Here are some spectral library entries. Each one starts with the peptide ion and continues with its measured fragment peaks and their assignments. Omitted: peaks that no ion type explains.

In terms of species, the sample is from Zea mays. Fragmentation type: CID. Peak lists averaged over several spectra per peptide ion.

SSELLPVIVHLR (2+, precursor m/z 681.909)
286.097[8] b3-18
304.108[16] b3
305.108[2] b3 isotope
389.200[2] a4
399.181[7] b4-18
417.192[25] b4
417.265[6] y7^2
425.254[3] y3
502.283[2] a5
524.321[9] y4
530.276[6] b5
637.405[9] y5
638.401[3] y5 isotope
736.472[6] y6
816.502[3] y7-17
833.523[100] y7
946.608[14] y8
1059.685[3] y9
Chance of being right: 0.99

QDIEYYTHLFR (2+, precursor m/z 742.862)
327.133[8] internal YY
339.158[8] b3-18
340.144[8] b3-17
435.267[7] y3
486.210[8] b4
555.765[13] y8-18^2
564.774[7] y8^2
572.319[31] y4
621.310[18] y9^2
632.244[13] b5-17
649.272[16] b5
673.366[53] y5
733.846[92] parent-18^2
734.345[100] parent-17^2
836.427[45] y6
999.489[26] y7
1000.501[27] y7 isotope
1128.531[29] y8
1129.533[30] y8 isotope
1241.626[11] y9
Chance of being right: 0.99

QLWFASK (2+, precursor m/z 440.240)
214.150[11] a2
234.140[12] y2
305.175[43] y3
306.158[16] internal WF-28
311.150[8] y5-17^2
334.148[9] internal WF
405.184[8] internal WFA
410.213[16] b3-18
411.195[12] b3-17
428.221[3] b3
431.226[29] parent-18^2
434.233[7] y4-18
452.242[78] y4
557.277[32] b4-18
558.273[10] b4-18 isotope
620.311[7] y5-18
621.297[9] y5-17
628.313[23] b5-18
638.319[100] y5
715.344[9] b6-18
733.361[6] b6
751.403[22] y6
Chance of being right: 0.99